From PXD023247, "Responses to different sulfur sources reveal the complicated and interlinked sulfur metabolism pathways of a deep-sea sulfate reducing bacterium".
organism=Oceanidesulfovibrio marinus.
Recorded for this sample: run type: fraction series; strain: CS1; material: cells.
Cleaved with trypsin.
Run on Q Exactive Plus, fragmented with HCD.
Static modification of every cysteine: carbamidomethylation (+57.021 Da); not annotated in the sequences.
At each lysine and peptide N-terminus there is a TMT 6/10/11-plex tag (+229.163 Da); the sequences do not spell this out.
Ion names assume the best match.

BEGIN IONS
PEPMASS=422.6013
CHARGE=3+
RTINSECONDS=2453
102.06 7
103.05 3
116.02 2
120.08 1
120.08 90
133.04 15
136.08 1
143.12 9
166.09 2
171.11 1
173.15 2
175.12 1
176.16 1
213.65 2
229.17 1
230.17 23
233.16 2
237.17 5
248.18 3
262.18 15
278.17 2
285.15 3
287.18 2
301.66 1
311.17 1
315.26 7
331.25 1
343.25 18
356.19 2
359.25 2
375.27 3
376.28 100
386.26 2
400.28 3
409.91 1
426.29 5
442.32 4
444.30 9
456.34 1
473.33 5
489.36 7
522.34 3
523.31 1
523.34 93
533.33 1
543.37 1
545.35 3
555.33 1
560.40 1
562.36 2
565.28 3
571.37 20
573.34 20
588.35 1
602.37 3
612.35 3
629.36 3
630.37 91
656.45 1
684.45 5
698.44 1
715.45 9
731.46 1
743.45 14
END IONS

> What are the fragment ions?
mz,ion
376.28,y1 +K
523.34,y2 +F
262.18,y2²⁺
343.25,b1 +I
444.30,b2 +T
573.34,b3 +E
630.37,b4 +G
743.45,b5 +I
359.25,y1-NH3
426.29,b2-H2O
555.33,b3-H2O
612.35,b4-H2O
315.26,a1
545.35,a3
602.37,a4
715.45,a5
143.12,int GI-CO
171.11,int GI
102.06,imm E
120.08,imm F
230.17,tag ion

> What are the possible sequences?
#1 ITEGIFK (prob. 0.99)

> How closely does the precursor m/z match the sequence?
Theoretical m/z 422.6005; mass error +1.9 ppm.